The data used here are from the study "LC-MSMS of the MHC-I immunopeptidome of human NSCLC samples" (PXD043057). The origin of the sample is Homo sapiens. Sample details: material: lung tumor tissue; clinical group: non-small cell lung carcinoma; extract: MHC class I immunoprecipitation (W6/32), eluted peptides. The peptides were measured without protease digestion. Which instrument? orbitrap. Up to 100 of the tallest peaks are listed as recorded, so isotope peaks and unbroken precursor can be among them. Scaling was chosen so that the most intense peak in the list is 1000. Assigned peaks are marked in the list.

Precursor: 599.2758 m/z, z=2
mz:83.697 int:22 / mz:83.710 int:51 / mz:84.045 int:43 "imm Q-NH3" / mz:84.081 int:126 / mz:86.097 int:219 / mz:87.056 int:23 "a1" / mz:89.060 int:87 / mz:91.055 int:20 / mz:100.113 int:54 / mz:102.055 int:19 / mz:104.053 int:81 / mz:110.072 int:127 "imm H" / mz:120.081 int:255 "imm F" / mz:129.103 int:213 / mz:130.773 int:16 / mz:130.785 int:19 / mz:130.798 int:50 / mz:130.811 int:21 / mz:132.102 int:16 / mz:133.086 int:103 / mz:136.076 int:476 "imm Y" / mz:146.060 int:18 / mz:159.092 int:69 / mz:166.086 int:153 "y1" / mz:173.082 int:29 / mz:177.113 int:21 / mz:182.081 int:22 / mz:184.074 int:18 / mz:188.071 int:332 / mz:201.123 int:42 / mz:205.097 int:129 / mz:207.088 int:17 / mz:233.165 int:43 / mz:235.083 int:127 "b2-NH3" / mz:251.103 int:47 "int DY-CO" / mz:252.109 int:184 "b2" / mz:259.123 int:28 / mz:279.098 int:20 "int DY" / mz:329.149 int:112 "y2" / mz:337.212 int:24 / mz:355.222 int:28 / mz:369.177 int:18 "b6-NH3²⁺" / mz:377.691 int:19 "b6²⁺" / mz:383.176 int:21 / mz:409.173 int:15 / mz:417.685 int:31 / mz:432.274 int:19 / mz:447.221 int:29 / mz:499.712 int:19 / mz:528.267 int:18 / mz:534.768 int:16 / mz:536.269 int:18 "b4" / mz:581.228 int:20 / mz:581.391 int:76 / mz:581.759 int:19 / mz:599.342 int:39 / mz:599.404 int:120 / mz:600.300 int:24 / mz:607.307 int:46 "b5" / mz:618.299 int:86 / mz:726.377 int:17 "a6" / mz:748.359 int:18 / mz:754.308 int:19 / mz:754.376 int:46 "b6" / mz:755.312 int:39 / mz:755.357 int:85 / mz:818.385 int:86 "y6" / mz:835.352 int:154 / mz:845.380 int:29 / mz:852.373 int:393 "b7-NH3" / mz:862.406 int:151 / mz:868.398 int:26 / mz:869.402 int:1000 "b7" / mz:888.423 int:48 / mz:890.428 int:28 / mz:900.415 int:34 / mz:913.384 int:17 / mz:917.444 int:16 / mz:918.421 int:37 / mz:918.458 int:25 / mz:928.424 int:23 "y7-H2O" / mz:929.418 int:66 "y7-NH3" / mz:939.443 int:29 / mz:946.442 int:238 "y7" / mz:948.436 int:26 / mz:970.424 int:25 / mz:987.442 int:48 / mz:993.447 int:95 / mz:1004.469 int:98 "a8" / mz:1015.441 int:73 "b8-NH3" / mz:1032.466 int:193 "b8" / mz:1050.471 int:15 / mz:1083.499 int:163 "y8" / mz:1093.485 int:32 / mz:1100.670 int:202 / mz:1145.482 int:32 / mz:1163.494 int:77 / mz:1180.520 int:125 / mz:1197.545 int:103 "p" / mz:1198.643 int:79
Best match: NHQRAFDYF
Probability: 99%
Mods: none; Formula: C55H72N16O15; Calculated mass: 1196.5363 Da; Precursor mass error: +0.6 ppm; Bond coverage: 8 of 8; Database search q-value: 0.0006; From protein: Protein sel-1 homolog 1 (SEL1L, Q9UBV2); Organism: Homo sapiens; Measured neutral mass: 1196.537 Da; Order taken from the database: none